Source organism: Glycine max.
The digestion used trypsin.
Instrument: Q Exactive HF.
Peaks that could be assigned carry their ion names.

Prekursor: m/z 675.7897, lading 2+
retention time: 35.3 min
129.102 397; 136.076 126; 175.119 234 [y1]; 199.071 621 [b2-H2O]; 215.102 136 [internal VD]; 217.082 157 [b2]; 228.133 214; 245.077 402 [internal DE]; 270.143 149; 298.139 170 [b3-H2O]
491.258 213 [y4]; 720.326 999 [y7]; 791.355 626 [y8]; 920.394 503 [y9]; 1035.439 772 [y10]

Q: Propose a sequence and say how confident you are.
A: ESVDEAGGDQTSR, probability 99%